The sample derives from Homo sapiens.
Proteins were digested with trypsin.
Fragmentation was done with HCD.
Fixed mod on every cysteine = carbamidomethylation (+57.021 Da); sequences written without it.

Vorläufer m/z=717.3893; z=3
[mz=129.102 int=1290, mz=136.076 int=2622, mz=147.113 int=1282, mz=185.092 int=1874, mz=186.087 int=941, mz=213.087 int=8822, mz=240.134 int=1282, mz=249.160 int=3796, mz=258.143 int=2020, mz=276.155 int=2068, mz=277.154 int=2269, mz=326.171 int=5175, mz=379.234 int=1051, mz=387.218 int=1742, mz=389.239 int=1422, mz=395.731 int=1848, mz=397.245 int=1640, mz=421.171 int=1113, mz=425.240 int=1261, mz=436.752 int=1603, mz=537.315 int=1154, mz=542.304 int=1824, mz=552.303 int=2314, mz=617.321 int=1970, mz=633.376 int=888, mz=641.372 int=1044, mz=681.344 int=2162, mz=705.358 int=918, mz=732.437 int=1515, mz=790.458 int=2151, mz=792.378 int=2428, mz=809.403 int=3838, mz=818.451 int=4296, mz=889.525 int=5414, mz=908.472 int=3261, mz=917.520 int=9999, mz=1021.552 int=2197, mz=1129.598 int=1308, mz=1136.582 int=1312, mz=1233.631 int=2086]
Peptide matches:
* GQSIRYLVPDLVQEYIEK | firm
Matched intensity: 85% | Bonds covered: 13 of 17 | Protein's organism: Homo sapiens | Precursor neutral mass: 2149.146 Da
Annotated peaks:
| m/z | ion |
|---|---|
| 129.102 | y1-H2O |
| 136.076 | imm Y |
| 147.113 | y1 |
| 185.092 | int(PD-CO) |
| 186.087 | b2 |
| 213.087 | int(PD) |
| 249.160 | int(YL-CO) |
| 258.143 | y2-H2O |
| 276.155 | y2 |
| 277.154 | int(YL) |
| 326.171 | int(PDL) |
| 389.239 | y3 |
| 421.171 | int(QEY) |
| 425.240 | int(LVPD) |
| 542.304 | b5 |
| 552.303 | y4 |
| 617.321 | y10++ |
| 681.344 | y5 |
| 790.458 | a7 |
| 792.378 | y6-NH3 |
| 809.403 | y6 |
| 818.451 | b7 |
| 889.525 | a8 |
| 908.472 | y7 |
| 917.520 | b8 |
| 1021.552 | y8 |
| 1129.598 | b10 |
| 1136.582 | y9 |
| 1233.631 | y10 |